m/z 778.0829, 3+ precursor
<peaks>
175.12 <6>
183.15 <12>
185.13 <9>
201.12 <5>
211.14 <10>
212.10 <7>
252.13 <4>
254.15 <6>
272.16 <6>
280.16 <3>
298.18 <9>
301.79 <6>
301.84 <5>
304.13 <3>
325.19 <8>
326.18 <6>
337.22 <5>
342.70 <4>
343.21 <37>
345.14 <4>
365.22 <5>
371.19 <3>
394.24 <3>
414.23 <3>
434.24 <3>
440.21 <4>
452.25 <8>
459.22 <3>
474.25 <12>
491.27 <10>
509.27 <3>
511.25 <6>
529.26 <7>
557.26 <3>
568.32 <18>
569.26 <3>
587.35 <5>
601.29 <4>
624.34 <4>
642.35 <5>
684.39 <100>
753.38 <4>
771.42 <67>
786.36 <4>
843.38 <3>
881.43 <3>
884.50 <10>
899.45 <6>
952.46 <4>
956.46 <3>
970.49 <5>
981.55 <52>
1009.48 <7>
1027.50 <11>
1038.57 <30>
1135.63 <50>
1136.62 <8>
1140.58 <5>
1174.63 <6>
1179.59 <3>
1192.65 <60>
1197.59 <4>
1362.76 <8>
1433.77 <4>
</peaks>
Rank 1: ALSAADLEQAGLGPGPLSPLMPAR
Est. probability: 0.99
Also possible: nothing close
Mods: none
Formula: C102H170N28O32S
Calculated monoisotopic mass: 2331.2257 Da
Precursor mass error: +0.5 ppm
Matched intensity: 91%
Precursor neutral mass: 2331.227 Da
Marked peaks:
<peaks>
175.12 <6> y1+
183.15 <12> internal PL-CO
185.13 <9> b2+
201.12 <5> internal LS
211.14 <10> internal PL
212.10 <7> internal GPG
252.13 <4> internal PGP
254.15 <6> b3-H2O+
272.16 <6> b3+
280.16 <3> internal PLS-H2O
298.18 <9> internal PLS
301.79 <6> ?
301.84 <5> ?
304.13 <3> ?
325.19 <8> b4-H2O+
326.18 <6> y3-NH3+
337.22 <5> ?
342.70 <4> y6++
343.21 <37> y3+
345.14 <4> internal SAAD
365.22 <5> internal PGPL
371.19 <3> internal LEQ
394.24 <3> ?
414.23 <3> b5+
434.24 <3> y8-NH3++
440.21 <4> ?
452.25 <8> internal PGPLS
459.22 <3> ?
474.25 <12> y4+
491.27 <10> y9++
509.27 <3> ?
511.25 <6> b6-H2O+
529.26 <7> b6+
557.26 <3> ?
568.32 <18> y11++
569.26 <3> ?
587.35 <5> ?
601.29 <4> ?
624.34 <4> b7-H2O+
642.35 <5> b7+
684.39 <100> y6+
753.38 <4> b8-H2O+
771.42 <67> y7+
786.36 <4> ?
843.38 <3> ?
881.43 <3> b9-H2O+
884.50 <10> y8+
899.45 <6> b9+
952.46 <4> b10-H2O+
956.46 <3> ?
970.49 <5> b10+
981.55 <52> y9+
1009.48 <7> b11-H2O+
1027.50 <11> b11+
1038.57 <30> y10+
1135.63 <50> y11+
1136.62 <8> ?
1140.58 <5> b12+
1174.63 <6> y12-H2O+
1179.59 <3> b13-H2O+
1192.65 <60> y12+
1197.59 <4> ?
1362.76 <8> y14+
1433.77 <4> y15+
</peaks>

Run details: The origin of the sample is Sordaria macrospora. Experimental condition: strain: R19027 (wild type); genotype: wild type; genome: PRJNA391581; material: mycelium; time: 7 days; medium: BMM liquid medium; method: trypsin digestion, pH 8. The digesting enzyme was trypsin.